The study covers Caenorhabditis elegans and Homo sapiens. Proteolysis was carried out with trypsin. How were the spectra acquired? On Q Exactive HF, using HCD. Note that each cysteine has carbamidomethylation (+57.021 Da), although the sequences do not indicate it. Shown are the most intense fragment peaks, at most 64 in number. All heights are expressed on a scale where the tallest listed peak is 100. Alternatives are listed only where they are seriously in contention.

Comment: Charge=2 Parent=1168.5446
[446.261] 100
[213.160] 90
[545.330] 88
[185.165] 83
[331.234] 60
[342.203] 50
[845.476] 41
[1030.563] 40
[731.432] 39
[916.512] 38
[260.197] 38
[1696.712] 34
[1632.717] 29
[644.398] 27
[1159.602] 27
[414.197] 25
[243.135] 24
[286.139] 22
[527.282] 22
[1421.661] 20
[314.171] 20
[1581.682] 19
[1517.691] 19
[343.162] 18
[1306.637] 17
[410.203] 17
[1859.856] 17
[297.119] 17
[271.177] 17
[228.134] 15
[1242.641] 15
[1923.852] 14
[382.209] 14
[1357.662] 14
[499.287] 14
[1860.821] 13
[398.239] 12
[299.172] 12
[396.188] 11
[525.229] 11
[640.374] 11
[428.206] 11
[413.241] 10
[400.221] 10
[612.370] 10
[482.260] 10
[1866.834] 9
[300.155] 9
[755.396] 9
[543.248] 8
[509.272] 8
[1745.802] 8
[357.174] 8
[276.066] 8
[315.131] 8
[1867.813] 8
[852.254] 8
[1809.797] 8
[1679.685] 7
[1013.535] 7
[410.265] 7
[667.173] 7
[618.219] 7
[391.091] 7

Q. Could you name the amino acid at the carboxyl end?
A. K, that is, lysine.

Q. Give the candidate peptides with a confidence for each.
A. VLEAGGLDCDM[Oxidation]ENANSVVDALK
Posterior probability: 99%

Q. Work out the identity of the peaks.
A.
446.261	y(4)
213.160	b(2)
545.330	y(5)
185.165	a(2)
331.234	y(3)
342.203	b(3)
845.476	y(8)
1030.563	y(10)
731.432	y(7)
916.512	y(9)
260.197	y(2)
1696.712	y(15)
1632.717	y(15)-64
644.398	y(6)
1159.602	y(11)
243.135	internal-LE
286.139	internal-GLD
527.282	b(6)
1421.661	y(13)
314.171	internal-LEA
1581.682	y(14)
1517.691	y(14)-64
343.162	internal-GGLD
1306.637	y(12)
1859.856	y(18)-64
297.119	internal-ENA-18
228.134	internal-GGL
1242.641	y(12)-64
1923.852	y(18)
1357.662	y(13)-64
499.287	a(6)
299.172	internal-AGGL
640.374	b(7)
413.241	b(4)
400.221	internal-NSVV
612.370	a(7)
1866.834	y(17)
300.155	internal-DAL
755.396	b(8)
509.272	b(6)-18
1745.802	y(16)-64
276.066	internal-DC
315.131	internal-ENA
1809.797	y(16)
1679.685	y(15)-17
1013.535	y(10)-17
391.091	internal-DCD

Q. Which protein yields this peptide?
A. Large ribosomal subunit protein P2 (rplp-2.1, O01504, Caenorhabditis elegans), residues 26 to 47.

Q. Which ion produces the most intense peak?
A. Ion y(4) is the peak at m/z 446.261: the last 4 residues (DALK), charge 1+.

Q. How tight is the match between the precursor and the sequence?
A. Using the theoretical m/z of 1168.5409, one obtains an error of +3.2 ppm.